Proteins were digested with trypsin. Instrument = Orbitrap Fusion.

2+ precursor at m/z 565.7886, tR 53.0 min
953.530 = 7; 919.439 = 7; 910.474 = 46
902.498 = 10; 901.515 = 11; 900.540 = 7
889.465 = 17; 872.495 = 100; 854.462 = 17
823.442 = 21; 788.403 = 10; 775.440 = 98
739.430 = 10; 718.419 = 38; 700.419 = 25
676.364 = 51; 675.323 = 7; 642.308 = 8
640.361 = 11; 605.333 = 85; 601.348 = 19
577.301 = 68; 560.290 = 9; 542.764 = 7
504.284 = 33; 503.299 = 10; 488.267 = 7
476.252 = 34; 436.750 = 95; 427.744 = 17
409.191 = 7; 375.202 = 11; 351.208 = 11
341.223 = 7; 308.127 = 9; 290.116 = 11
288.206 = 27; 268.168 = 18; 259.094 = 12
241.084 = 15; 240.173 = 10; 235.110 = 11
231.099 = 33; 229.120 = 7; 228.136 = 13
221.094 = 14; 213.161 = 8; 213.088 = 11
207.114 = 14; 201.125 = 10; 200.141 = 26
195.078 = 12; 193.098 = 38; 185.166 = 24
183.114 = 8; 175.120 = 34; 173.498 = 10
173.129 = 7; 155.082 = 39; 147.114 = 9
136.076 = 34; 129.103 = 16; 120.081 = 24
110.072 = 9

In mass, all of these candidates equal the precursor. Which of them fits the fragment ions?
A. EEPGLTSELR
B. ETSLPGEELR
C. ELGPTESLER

The answer is A, EEPGLTSELR. Count the b and y ions that match: 9 for A, 3 for B and 2 for C.

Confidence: confident, 99%
Peak assignments: 872.495 is y8; 775.440 is y7; 436.750 is y8++; 605.333 is y5; 155.082 is internal-PG; 718.419 is y6; 175.120 is y1; 231.099 is a2; 504.284 is y4; 288.206 is y2; 268.168 is internal-PGL; 427.744 is y8-H2O++; 241.084 is b2-H2O; 259.094 is b2